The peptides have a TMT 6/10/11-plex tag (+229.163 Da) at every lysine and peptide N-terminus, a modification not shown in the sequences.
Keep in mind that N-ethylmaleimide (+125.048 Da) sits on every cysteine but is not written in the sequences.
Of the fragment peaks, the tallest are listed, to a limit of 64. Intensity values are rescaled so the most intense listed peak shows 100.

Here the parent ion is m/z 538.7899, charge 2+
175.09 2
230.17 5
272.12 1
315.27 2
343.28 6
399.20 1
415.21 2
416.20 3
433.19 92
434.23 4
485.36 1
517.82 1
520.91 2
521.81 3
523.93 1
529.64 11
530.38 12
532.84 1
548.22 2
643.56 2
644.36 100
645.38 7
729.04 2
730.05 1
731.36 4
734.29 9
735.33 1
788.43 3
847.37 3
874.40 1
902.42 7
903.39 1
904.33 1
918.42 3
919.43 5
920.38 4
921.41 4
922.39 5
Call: LWDSGNR [99%]
Error: +3.6 ppm | Matched intensity: 80% | Backbone bonds with an ion: 5 of 6 | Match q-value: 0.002 | From protein: Lon protease homolog, mitochondrial (Lonp1, Q8CGK3) | Taxon: Mus musculus | Neutral mass: 1075.565 Da | Termini: one end was not made by the enzyme | Order taken from the database: W2-D3
Interpreted peaks: 175.09 (y1) | 315.27 (a1) | 343.28 (b1) | 415.21 (y4-H2O) | 416.20 (y4-NH3) | 433.19 (y4) | 434.23 (y4 13C) | 529.64 (precursor-H2O++) | 644.36 (b3) | 645.38 (b3 13C) | 731.36 (b4) | 734.29 (y6) | 735.33 (y6 13C) | 788.43 (b5) | 902.42 (b6) | 903.39 (b6 13C)

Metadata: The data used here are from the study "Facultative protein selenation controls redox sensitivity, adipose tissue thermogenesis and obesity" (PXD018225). Organism(s): Mus musculus. Enzymatic digestion was performed using trypsin. Spectra were recorded on LTQ Orbitrap Velos using CID fragmentation. MS2 resolution: low (0.5 m/z tolerance).